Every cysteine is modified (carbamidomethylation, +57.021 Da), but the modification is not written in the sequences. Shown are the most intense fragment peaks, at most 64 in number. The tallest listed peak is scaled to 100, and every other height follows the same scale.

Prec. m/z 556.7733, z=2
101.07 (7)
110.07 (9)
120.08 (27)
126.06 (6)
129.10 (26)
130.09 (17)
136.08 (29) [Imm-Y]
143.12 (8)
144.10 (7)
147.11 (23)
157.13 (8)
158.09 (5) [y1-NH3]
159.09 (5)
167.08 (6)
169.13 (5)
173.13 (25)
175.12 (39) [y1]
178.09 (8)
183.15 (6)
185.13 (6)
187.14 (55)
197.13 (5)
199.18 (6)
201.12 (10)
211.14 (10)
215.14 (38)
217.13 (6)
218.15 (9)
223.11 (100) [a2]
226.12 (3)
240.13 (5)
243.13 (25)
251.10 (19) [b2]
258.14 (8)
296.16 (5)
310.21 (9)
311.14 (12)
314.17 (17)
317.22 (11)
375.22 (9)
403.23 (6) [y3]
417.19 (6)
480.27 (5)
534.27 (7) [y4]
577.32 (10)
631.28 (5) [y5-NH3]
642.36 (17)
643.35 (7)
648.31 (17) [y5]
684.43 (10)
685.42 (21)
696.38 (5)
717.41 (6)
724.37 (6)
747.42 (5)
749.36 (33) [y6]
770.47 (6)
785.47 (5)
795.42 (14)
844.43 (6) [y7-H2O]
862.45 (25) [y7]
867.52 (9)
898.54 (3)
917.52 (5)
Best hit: SYLTNMLDR, confident
Monoisotopic mass: 1111.5332 Da | Explained intensity: 33% | Bonds covered: 6 of 8 | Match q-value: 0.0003 | Species: Neurospora crassa | Residues the ladder does not order: S1-Y2, L7-D8

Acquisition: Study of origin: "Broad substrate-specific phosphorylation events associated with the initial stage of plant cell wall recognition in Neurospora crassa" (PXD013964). Source organism: Neurospora crassa. Sample details: strain: FGSC 2489; genotype: wild type; medium: Vogel's salts, pre-grown on 2% sucrose; treatment: glucomannodextrins; dose: 2 mM; time: 2 minute. Peptides were generated by digestion with trypsin. Instrument of acquisition: Q Exactive.